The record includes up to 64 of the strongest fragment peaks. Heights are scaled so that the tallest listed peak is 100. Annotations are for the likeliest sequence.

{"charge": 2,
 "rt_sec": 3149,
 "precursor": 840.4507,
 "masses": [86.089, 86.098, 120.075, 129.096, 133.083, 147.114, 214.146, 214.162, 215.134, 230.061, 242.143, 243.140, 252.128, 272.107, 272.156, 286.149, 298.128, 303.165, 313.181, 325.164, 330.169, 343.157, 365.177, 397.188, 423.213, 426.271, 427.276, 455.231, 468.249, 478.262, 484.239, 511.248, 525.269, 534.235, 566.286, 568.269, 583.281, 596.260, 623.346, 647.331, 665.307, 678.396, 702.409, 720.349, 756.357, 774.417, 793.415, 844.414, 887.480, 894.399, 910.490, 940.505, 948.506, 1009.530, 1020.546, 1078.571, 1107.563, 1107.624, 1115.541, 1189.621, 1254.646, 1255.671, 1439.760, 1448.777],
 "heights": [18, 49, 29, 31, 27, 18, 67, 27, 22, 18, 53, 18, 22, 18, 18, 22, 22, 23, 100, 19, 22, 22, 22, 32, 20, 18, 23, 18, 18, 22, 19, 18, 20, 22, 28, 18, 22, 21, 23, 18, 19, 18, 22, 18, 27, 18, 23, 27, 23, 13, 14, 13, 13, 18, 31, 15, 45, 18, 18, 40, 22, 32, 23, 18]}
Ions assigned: y1 = 147.11, y3 = 365.18, y4 = 478.26, y6 = 678.40, y7 = 793.42, y10 = 1020.55, y11 = 1107.56, y12 = 1254.65, b2 = 242.14, b3 = 313.18, b4 = 426.27, b8 = 774.42, b9 = 887.48, a2 = 214.16, int GGLD = 343.16, immonium L/I = 86.10
Candidate sequences:
#1 (+57.02)-ALALFSGGLDSLLSMK [70%]

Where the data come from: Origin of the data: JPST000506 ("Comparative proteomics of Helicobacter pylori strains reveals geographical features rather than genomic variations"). Peptides were produced with trypsin as the protease.